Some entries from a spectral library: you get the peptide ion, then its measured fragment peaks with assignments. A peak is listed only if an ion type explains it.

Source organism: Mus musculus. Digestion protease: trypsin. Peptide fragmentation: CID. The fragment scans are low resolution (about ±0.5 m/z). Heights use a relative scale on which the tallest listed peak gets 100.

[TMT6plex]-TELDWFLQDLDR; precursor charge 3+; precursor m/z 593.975
- 290.06 / 11 = y2
- 323.69 / 6 = y5²⁺
- 380.29 / 18 = y6²⁺
- 403.16 / 10 = y3
- 437.73 / 11 = b5²⁺
- 453.71 / 15 = y7²⁺
- 511.22 / 59 = b6²⁺
- 518.11 / 35 = y4
- 519.20 / 3 = y4 isotope
- 546.74 / 7 = y8²⁺
- 567.78 / 100 = b7²⁺
- 573.06 / 4 = b3
- 574.16 / 2 = b3 isotope
- 628.09 / 4 = y5-H2O
- 629.20 / 6 = y5-NH3
- 631.81 / 9 = b8²⁺
- 646.18 / 50 = y5
- 647.23 / 7 = y5 isotope
- 688.13 / 11 = b4
- 689.28 / 17 = b9²⁺
- 745.86 / 23 = b10²⁺
- 759.14 / 32 = y6
- 760.19 / 6 = y6 isotope
- 803.31 / 4 = b11²⁺
- 874.38 / 33 = b5
- 906.23 / 9 = y7
- 907.22 / 2 = y7 isotope
- 1021.26 / 27 = b6
- 1022.34 / 8 = b6 isotope
- 1134.37 / 6 = b7
- 1135.50 / 2 = b7 isotope
Match confidence: secure, 99%

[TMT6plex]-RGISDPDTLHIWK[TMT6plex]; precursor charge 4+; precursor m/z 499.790
- 376.20 / 20 = y1
- 379.80 / 68 = b5²⁺
- 406.95 / 13 = y4²⁺
- 441.37 / 100 = b10³⁺
- 479.06 / 64 = b11³⁺
- 485.81 / 28 = b7²⁺
- 513.85 / 11 = y6²⁺
- 536.25 / 4 = b8²⁺
- 541.18 / 8 = b12³⁺
- 562.16 / 51 = y2
- 563.22 / 16 = y2 isotope
- 583.86 / 9 = b9-H2O²⁺
- 592.96 / 40 = b9²⁺
- 620.29 / 28 = y8²⁺
- 661.09 / 26 = b10²⁺
- 675.20 / 14 = y3
- 676.02 / 7 = y3 isotope
Match confidence: secure, 99%

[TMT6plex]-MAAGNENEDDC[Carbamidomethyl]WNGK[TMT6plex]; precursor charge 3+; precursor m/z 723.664
- 376.34 / 55 = y1
- 432.23 / 19 = b2
- 433.24 / 99 = y2
- 447.27 / 13 = y5²⁺
- 475.29 / 19 = a3
- 504.82 / 15 = y6²⁺
- 523.79 / 26 = b8²⁺
- 530.32 / 18 = y3-NH3
- 547.38 / 100 = y3
- 548.31 / 13 = y3 isotope
- 562.26 / 17 = y7²⁺
- 638.78 / 28 = b10²⁺
- 716.34 / 55 = y4-NH3
- 733.34 / 33 = y4
- 803.24 / 31 = b6
- 811.90 / 33 = b12²⁺
- 917.25 / 13 = b7
- 1046.37 / 13 = b8
- 1161.48 / 15 = b9
- 1436.49 / 18 = b11
Match confidence: secure, 99%

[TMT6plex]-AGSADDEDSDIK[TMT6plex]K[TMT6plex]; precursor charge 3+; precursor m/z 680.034
- 376.22 / 13 = y1
- 423.92 / 73 = y3²⁺
- 481.43 / 5 = y4²⁺
- 524.85 / 100 = y5²⁺
- 582.38 / 13 = y6²⁺
- 631.33 / 20 = b5
- 646.78 / 40 = y7²⁺
- 653.55 / 9 = b11²⁺
- 704.43 / 27 = y8²⁺
- 761.90 / 5 = y9²⁺
- 797.42 / 4 = y10²⁺
- 831.83 / 8 = b12²⁺
- 840.89 / 5 = y11²⁺
- 869.42 / 12 = y12²⁺
- 875.34 / 6 = b7
- 990.31 / 33 = b8
- 991.44 / 6 = b8 isotope
- 1192.54 / 25 = b10
Match confidence: secure, 99%

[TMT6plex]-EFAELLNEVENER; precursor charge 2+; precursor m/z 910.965
- 359.27 / 15 = b1
- 418.24 / 17 = y3
- 529.17 / 19 = y4-H2O
- 547.25 / 16 = y4
- 577.31 / 38 = b3
- 646.36 / 27 = y5
- 706.35 / 74 = b4
- 775.25 / 24 = y6
- 819.31 / 68 = b5
- 889.29 / 88 = y7
- 901.78 / 57 = p-H2O²⁺
- 1002.35 / 21 = y8
- 1046.37 / 100 = b7
- 1115.51 / 47 = y9
- 1116.53 / 19 = y9 isotope
- 1157.58 / 21 = b8-H2O
- 1175.51 / 48 = b8
- 1244.44 / 20 = y10
- 1274.61 / 37 = b9
- 1315.71 / 26 = y11
- 1403.71 / 27 = b10
- 1462.67 / 56 = y12
- 1463.79 / 21 = y12 isotope
- 1646.64 / 16 = b12
Match confidence: secure, 99%